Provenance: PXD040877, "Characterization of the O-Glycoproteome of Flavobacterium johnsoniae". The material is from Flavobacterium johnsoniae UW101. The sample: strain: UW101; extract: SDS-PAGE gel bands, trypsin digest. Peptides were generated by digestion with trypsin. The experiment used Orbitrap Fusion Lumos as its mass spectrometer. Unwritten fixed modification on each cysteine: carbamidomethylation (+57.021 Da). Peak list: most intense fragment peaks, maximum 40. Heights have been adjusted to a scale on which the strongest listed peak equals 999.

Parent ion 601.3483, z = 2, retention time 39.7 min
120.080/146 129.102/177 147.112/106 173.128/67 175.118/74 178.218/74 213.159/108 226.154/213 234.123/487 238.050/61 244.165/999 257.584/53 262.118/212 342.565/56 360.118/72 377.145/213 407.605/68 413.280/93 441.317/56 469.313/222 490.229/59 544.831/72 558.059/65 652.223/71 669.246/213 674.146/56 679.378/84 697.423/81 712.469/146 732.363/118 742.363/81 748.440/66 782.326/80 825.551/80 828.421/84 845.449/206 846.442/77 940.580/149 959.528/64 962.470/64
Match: NFDIKNILPK (99%)
Chemical formula: C56H92N14O15 | Error: -3.8 ppm | Explained intensity: 69% | Bonds covered: 7 of 9 | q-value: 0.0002 | Protein: Candidate alpha-glycosyltransferase Glycosyltransferase family 4 (Fjoh_4580, A5FB42) | Residues: 355-364 | Residues whose order the peaks leave open: N1-F2, K5-N6
What each peak is:
120.080 → immonium F
129.102 → y1-H2O
147.112 → y1
226.154 → y2-H2O
234.123 → a2
244.165 → y2
262.118 → b2
360.118 → b3-NH3
377.145 → b3
413.280 → y7 2+
469.313 → internal IKNI
490.229 → b4
712.469 → y6
732.363 → b6
825.551 → y7
828.421 → b7-NH3
845.449 → b7
940.580 → y8